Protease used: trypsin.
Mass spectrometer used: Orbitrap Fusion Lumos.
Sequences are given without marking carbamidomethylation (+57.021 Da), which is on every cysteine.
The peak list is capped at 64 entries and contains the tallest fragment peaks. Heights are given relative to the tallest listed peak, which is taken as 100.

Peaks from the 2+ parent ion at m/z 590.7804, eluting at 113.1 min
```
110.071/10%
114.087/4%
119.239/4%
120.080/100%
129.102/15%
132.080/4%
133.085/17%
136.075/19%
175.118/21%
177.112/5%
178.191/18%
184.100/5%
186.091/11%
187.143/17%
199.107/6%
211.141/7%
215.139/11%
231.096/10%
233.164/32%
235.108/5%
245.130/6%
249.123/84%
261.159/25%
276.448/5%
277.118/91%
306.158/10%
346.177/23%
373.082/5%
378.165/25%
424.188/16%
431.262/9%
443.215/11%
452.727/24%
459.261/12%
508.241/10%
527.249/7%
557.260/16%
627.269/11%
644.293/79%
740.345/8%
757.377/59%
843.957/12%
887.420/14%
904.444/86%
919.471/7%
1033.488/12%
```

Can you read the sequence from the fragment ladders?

The precursor is at m/z 590.7804, its charge is 2+, and its neutral mass is 1179.546 Da.

y series, reading in from the C-terminus, initial value water plus a proton (19.018):
y1 175.118: +156.100 = R
y2 306.158: +131.040 = M
y3 443.215: +137.057 = H
y4 557.260: +114.045 = N
y5 644.293: +87.033 = S
y6 757.377: +113.084 = L/I
y7 904.444: +147.067 = F
y8 1033.488: +129.044 = E
Step from the final y ion to the whole peptide (MH+): 147.07 = F

b ladder (N-terminus first), start = proton (1.007):
b2 277.118: +276.111 = a gap that may be E + F (this step gives no order)
b3 424.188: +147.070 = F

Result: FEFLSNHMR, 1179.550 Da (calculated). The steps do not tell L from I, so the letters chosen there are not shown by the ladders.

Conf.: firm
Fragment ions: 110.071: immonium H; 120.080: immonium F; 175.118: y1; 233.164: internal FL-28; 249.123: a2; 261.159: internal FL; 277.118: b2; 306.158: y2; 424.188: b3; 443.215: y3; 452.727: y7(2+); 508.241: y8-18(2+); 557.260: y4; 627.269: y5-17; 644.293: y5; 740.345: y6-17; 757.377: y6; 887.420: y7-17; 904.444: y7; 1033.488: y8